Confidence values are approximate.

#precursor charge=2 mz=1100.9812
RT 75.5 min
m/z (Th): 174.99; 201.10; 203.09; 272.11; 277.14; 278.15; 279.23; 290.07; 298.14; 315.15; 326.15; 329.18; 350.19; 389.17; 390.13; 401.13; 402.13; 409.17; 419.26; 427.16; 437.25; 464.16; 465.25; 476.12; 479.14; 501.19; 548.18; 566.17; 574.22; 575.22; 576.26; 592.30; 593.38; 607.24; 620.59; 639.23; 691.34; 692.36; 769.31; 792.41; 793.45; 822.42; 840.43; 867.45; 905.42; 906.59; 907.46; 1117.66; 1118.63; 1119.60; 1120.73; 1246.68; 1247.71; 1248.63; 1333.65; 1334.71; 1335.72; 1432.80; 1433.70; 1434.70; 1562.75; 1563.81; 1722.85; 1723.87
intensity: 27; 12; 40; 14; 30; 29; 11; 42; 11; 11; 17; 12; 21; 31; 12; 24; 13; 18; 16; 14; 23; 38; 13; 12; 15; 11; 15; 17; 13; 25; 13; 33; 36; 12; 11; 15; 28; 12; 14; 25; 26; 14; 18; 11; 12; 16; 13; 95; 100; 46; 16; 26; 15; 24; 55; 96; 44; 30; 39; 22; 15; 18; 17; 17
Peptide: AMFEC[+57.0215]EVSEPDITVQ[+0.9840]WMK 0.70
Fragment matches:
ion	m/z
y2	278.15
y3	464.16
y4	593.38
y5	692.36
y6	793.45
y7	906.59
y9	1118.63
y11	1334.71
y12	1433.70
y13	1562.75
y14	1722.85
b2	203.09
b3	350.19
b4	479.14
b5	639.23
b7	867.45
y4-H2O	575.22
a2	174.99
y3 iso1	465.25
y9 iso1	1119.60
y11 iso1	1335.72
y12 iso1	1434.70
y13 iso1	1563.81
y14 iso1	1723.87

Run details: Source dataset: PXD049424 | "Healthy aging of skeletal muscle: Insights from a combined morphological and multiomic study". In terms of species, the sample is from Homo sapiens. Recorded for this sample: material: skeletal muscle biopsy; clinical group: healthy (no neuromuscular disorder); extract: whole tissue protein lysate, tryptic digest. Protease: trypsin. How were the spectra acquired? On Orbitrap Fusion Lumos, using HCD. MS2 resolution: low (0.5 m/z tolerance).